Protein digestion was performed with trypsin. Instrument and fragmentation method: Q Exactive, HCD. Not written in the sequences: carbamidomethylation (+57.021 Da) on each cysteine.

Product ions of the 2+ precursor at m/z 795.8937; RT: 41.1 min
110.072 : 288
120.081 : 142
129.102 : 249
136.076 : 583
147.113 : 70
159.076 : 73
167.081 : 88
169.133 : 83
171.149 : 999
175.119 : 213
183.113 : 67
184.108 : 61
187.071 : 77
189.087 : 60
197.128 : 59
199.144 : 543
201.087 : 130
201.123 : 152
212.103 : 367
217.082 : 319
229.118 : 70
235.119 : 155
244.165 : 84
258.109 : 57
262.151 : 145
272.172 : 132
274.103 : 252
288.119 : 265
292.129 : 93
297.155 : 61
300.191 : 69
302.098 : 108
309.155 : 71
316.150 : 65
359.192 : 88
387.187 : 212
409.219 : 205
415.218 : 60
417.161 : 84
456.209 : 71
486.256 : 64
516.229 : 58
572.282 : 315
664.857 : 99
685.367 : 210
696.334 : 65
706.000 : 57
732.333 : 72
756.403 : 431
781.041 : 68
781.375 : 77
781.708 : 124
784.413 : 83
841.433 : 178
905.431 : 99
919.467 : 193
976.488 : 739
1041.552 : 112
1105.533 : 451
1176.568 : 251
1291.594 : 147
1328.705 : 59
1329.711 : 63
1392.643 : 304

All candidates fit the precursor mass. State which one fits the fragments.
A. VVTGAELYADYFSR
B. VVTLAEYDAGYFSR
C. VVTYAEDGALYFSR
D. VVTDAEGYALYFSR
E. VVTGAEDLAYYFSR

D.

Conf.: 0.99
Ions assigned:
120.081  imm(F)
136.076  imm(Y)
159.076  int(DA-CO)
171.149  a2
175.119  y1
183.113  int(VT-H2O)
187.071  int(DA)
189.087  int(TD-CO)
199.144  b2
201.087  int(AE)
201.123  int(VT)
217.082  int(TD)
258.109  int(AEG)
262.151  y2
288.119  int(TDA)
292.129  int(GYA)
300.191  b3
316.150  int(VTD)
387.187  int(VTDA)
409.219  y3
415.218  b4
417.161  int(TDAE)
486.256  b5
572.282  y4
685.367  y5
756.403  y6
919.467  y7
976.488  y8
1105.533  y9
1176.568  y10
1291.594  y11
1392.643  y12